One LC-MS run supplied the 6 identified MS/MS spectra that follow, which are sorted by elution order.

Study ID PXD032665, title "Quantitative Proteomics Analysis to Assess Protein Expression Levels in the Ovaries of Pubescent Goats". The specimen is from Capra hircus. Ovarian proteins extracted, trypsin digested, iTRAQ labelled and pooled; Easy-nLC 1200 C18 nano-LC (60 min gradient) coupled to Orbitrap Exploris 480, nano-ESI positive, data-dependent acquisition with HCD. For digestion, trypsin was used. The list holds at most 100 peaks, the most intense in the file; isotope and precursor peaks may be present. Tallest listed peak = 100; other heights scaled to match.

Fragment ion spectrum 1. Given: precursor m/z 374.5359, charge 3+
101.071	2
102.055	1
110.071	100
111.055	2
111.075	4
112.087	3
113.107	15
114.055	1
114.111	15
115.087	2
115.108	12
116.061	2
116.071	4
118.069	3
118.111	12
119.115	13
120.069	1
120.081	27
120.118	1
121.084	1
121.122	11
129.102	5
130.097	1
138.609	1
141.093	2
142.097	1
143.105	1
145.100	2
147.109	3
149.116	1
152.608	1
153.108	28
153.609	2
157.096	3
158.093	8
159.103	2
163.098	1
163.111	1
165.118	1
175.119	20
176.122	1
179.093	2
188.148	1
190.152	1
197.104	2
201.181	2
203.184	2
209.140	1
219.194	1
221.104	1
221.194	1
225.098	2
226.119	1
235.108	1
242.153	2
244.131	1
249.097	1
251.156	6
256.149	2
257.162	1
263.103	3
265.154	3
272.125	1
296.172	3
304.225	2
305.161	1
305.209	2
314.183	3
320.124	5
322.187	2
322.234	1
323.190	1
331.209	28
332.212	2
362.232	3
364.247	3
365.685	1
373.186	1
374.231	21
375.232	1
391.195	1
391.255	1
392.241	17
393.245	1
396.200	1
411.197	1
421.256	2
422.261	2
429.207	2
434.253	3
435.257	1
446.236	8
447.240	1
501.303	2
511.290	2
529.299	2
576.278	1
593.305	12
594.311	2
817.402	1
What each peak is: 175.119 y1 +R, 331.209 y3 +GV, 446.236 y4 +D, 593.305 y5 +F, 365.685 y6 2+ +H, 392.241 b1 +(itraq8)-S, 529.299 b2 +H, 265.154 b2 2+, 396.200 b4 2+ +FD, 158.093 y1-NH3, 257.162 y2-NH3, 314.183 y3-NH3, 429.207 y4-NH3, 576.278 y5-NH3, 511.290 b2-H2O, 256.149 b2-H2O 2+, 364.247 a1, 501.303 a2, 129.102 internal GV-CO, 157.096 internal GV, 235.108 internal FD-CO, 263.103 internal FD, 272.125 internal DGV, 320.124 internal FDG, 110.071 imm H, 112.087 imm R-NH3, 113.107 tag reporter, 114.111 tag reporter, 115.108 tag reporter, 118.111 tag reporter, 119.115 tag reporter, 120.118 tag reporter, 121.122 tag reporter, 111.075 imm H isotope, 176.122 y1 isotope, 332.212 y3 isotope, 393.245 b1 isotope, 447.240 y4 isotope, 594.311 y5 isotope
Assignment: (itraq8)-SHFDGVR
Confidence in the match: 98%
Monoisotopic mass: 1120.5932 Da; Matched intensity: 66%; Backbone bonds with an ion: 5 of 6; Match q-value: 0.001; Protein's organism: Capra hircus

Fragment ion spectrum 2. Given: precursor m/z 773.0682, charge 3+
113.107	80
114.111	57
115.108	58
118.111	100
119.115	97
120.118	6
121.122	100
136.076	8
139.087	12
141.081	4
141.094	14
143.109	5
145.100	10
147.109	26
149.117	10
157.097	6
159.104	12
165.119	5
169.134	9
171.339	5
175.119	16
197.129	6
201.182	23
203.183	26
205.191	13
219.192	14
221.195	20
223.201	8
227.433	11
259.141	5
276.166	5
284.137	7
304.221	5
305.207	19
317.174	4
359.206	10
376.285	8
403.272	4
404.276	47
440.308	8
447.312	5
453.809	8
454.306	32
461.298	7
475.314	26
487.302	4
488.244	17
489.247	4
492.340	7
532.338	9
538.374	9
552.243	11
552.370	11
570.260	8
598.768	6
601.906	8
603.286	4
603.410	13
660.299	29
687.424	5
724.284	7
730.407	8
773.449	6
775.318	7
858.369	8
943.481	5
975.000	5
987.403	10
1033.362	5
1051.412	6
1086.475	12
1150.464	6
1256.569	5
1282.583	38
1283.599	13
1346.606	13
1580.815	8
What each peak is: 175.119 y1 +R, 276.166 y2 +T, 552.243 y4 +EM(ox), 724.284 y6 +GD, 404.276 b1 +(itraq8)-V, 475.314 b2 +A, 454.306 b3 2+ +K(itraq8), 552.370 b5 2+ +PV, 601.906 b6 2+ +V, 259.141 y2-NH3, 488.244 y4-CH4SO, 775.318 y7-CH4SO, 1150.464 y10-CH4SO, 376.285 a1, 447.312 a2, 113.107 tag reporter, 114.111 tag reporter, 115.108 tag reporter, 118.111 tag reporter, 119.115 tag reporter, 120.118 tag reporter, 121.122 tag reporter, 489.247 y4-CH4SO isotope
Assignment: (itraq8)-VAK(itraq8)PVVEM(ox)DGDEM(ox)TR
Confidence in the match: 99%
Monoisotopic mass: 2316.1915 Da; Matched intensity: 56%; Backbone bonds with an ion: 9 of 14; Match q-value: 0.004; Protein's organism: Capra hircus

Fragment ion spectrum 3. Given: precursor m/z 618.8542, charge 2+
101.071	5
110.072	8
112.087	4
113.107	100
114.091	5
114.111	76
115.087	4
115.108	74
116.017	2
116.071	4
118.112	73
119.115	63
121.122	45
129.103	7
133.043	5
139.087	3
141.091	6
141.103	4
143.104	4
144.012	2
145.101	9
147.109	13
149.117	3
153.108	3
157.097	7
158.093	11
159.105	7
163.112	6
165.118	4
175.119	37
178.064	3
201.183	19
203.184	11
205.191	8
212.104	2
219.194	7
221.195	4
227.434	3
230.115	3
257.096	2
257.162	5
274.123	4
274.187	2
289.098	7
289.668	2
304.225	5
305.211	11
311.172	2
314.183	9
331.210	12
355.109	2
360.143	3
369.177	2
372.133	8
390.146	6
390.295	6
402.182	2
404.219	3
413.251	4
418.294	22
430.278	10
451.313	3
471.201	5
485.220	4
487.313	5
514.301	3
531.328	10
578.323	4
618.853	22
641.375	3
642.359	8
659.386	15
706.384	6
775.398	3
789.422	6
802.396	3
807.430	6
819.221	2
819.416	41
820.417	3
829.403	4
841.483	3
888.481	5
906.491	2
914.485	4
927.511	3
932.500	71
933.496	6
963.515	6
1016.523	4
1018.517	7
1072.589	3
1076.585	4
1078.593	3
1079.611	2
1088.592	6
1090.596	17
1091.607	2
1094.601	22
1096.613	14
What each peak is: 175.119 y1 +R, 274.187 y2 +V, 331.210 y3 +G, 430.278 y4 +V, 531.328 y5 +T, 659.386 y6 +Q, 819.416 y7 +C(cam), 418.294 b1 +(itraq8)-I, 578.323 b2 +C(cam), 706.384 b3 +Q, 807.430 b4 +T, 906.491 b5 +V, 963.515 b6 +G, 158.093 y1-NH3, 257.162 y2-NH3, 314.183 y3-NH3, 413.251 y4-NH3, 514.301 y5-NH3, 641.375 y6-H2O, 642.359 y6-NH3, 802.396 y7-NH3, 789.422 b4-H2O, 888.481 b5-H2O, 390.295 a1, 618.853 precursor 2+, 372.133 internal C(cam)QT-H2O, 390.146 internal C(cam)QT, 101.071 imm Q, 112.087 imm R-NH3, 133.043 imm C(cam), 305.211 intact tag, 113.107 tag reporter, 114.111 tag reporter, 115.108 tag reporter, 118.112 tag reporter, 119.115 tag reporter, 121.122 tag reporter, 820.417 y7 isotope
Assignment: (itraq8)-IC(cam)QTVGVR
Confidence in the match: 99%
Monoisotopic mass: 1235.6963 Da; Matched intensity: 65%; Backbone bonds with an ion: 7 of 7; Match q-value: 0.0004

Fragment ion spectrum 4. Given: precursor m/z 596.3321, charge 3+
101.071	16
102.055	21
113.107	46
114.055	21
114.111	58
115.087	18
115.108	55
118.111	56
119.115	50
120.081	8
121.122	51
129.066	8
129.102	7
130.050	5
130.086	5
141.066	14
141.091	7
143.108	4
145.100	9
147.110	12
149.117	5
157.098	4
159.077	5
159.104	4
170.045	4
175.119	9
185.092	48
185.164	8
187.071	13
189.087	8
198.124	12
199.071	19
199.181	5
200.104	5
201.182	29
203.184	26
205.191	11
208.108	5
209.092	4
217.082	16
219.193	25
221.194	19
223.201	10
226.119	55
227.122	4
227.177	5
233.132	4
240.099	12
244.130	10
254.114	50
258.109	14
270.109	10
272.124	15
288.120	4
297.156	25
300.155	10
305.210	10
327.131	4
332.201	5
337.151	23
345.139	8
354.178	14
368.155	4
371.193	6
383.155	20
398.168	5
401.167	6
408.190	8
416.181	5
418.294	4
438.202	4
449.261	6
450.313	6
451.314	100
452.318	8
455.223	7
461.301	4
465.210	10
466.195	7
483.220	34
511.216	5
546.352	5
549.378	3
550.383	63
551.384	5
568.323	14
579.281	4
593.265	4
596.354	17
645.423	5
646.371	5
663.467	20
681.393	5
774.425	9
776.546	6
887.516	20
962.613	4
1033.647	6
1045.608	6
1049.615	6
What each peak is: 451.314 y1 +K(itraq8), 550.383 y2 +V, 663.467 y3 +L, 776.546 y4 +L, 962.613 y6 +GE, 1033.647 y7 +A, 185.092 b2 +(ac)-AA, 272.124 b3 +S, 401.167 b4 +E, 254.114 b3-H2O, 383.155 b4-H2O, 511.216 b5-H2O, 157.098 a2, 244.130 a3, 240.099 internal AGE-H2O, 258.109 internal AGE, 270.109 internal ASE-H2O, 288.120 internal ASE, 297.156 internal PQA, 300.155 internal GEL, 327.131 internal SEQ-H2O, 345.139 internal SEQ, 354.178 internal QPQ, 371.193 internal AGEL, 483.220 internal EQPQ, 101.071 imm Q, 102.055 imm E, 305.210 intact tag, 113.107 tag reporter, 114.111 tag reporter, 115.108 tag reporter, 118.111 tag reporter, 119.115 tag reporter, 121.122 tag reporter, 452.318 y1 isotope, 551.384 y2 isotope
Assignment: (ac)-AASEQPQAGELLVK(itraq8)
Confidence in the match: 99%
Monoisotopic mass: 1785.9779 Da; Matched intensity: 58%; Backbone bonds with an ion: 9 of 13; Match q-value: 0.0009; Protein's organism: Capra hircus

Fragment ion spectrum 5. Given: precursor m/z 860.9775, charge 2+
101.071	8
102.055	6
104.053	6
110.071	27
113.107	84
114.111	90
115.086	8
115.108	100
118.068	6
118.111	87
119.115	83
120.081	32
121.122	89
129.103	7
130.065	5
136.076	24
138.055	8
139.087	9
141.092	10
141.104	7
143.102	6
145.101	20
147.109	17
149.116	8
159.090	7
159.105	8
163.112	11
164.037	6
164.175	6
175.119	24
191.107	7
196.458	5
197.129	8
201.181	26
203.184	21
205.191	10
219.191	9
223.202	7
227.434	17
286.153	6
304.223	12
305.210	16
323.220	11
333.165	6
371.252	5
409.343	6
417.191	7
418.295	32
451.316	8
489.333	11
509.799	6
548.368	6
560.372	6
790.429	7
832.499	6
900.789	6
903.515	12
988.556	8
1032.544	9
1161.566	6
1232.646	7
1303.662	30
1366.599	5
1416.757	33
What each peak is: 175.119 y1 +R, 790.429 y7, 903.515 y8 +L, 1032.544 y9 +E, 1232.646 y11 +AE, 1303.662 y12 +A, 418.295 b1 +(itraq8)-L, 489.333 b2 +A, 560.372 b3 +A, 988.556 b7, 286.153 y2-NH3, 417.191 y3-NH3, 101.071 imm Q, 102.055 imm E, 104.053 imm M, 305.210 intact tag, 113.107 tag reporter, 114.111 tag reporter, 115.108 tag reporter, 118.111 tag reporter, 119.115 tag reporter, 121.122 tag reporter
Assignment: (itraq8)-LAAEELGVVTMQR
Confidence in the match: 99%
Monoisotopic mass: 1719.9496 Da; Matched intensity: 61%; Backbone bonds with an ion: 8 of 12; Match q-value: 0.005

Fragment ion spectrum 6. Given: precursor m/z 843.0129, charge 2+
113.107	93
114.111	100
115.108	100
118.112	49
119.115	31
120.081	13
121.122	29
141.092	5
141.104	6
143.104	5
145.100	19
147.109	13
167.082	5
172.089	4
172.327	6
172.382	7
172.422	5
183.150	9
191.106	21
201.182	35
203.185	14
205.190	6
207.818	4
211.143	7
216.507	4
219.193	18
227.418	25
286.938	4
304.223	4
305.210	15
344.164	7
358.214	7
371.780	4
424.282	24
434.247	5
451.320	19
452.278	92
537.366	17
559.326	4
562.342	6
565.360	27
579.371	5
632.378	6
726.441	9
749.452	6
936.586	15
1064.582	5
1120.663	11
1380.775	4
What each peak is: 451.320 y1 +K(itraq8), 579.371 y2 +Q, 726.441 y3 +F, 936.586 y5 +PL, 1120.663 y7 +PS, 452.278 b1 +(itraq8)-F, 565.360 b2 +L, 749.452 b4 +PS, 562.342 y2-NH3, 424.282 a1, 537.366 a2, 183.150 internal LP-CO, 211.143 internal LP, 358.214 internal PLF, 305.210 intact tag, 113.107 tag reporter, 114.111 tag reporter, 115.108 tag reporter, 118.112 tag reporter, 119.115 tag reporter, 121.122 tag reporter
Assignment: (itraq8)-FLPSPLFQK(itraq8)
Confidence in the match: 99%
Monoisotopic mass: 1684.0173 Da; Matched intensity: 72%; Backbone bonds with an ion: 6 of 8; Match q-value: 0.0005; Protein's organism: Capra hircus